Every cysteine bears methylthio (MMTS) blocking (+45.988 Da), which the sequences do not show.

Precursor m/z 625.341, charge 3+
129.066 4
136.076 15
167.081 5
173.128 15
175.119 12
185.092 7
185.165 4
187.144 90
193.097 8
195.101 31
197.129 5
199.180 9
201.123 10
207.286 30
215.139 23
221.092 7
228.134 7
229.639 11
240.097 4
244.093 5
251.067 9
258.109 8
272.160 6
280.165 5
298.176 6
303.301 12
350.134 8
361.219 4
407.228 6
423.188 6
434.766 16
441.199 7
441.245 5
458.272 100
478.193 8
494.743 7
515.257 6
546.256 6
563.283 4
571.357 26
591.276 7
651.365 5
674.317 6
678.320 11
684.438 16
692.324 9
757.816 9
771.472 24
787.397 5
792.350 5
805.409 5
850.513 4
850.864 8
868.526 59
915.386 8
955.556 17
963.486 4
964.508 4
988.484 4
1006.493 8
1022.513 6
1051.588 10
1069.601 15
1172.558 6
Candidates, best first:
* TIGYEQINSPSLLPSVR: confident, 99%
Modified residues: none
Formula: C83H136N22O27
Calculated monoisotopic mass: 1872.9945 Da
Matched intensity: 74%
From protein: MORC family CW-type zinc finger protein 4 (Morc4, Q8BMD7)
Residues: 520-536
Species: Mus musculus
Observed mass: 1873.001 Da
Stretches of unproven order: T1-I2, Y4-Q6, S15-V16
Ion assignments: 458.272 = y4, 187.144 = a2, 868.526 = y8, 571.357 = y5, 771.472 = y7, 215.139 = b2, 955.556 = y9, 434.766 = y8^2, 684.438 = y6, 1069.601 = y10, 173.128 = internal SL-CO, 136.076 = Y immonium, 175.119 = y1, 229.639 = y4^2, 201.123 = internal SL, 1051.588 = y10-H2O, 692.324 = b6, 350.134 = internal GYE, 258.109 = internal EQ, 1006.493 = b9, 193.097 = internal GY-CO, 478.193 = internal GYEQ, 185.092 = internal SP, 221.092 = internal GY, 228.134 = internal IN, 298.176 = internal PSL, 1172.558 = b11-H2O, 546.256 = b5-H2O, 674.317 = b6-H2O, 272.160 = b3, 441.245 = y4-NH3, 280.165 = internal PSL-H2O, 787.397 = b7-H2O, 197.129 = b2-H2O, 167.081 = internal SP-H2O, 805.409 = b7, 361.219 = y3, 850.513 = y8-H2O, 240.097 = internal EQ-H2O

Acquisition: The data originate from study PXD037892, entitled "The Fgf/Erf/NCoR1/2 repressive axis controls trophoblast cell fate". Sample: Mus musculus. Sample conditions: strain: TSGFP trophoblast stem cell line; material: trophoblast stem cells; genotype: Tbl1x-3xFlag overexpression; treatment: PD0325901; dose: 3 µM; extract: anti-FLAG co-immunoprecipitation of nuclear extract, on-bead digest; method: Q Exactive HF. The peptides result from digestion with trypsin. Ion dissociation was performed by HCD.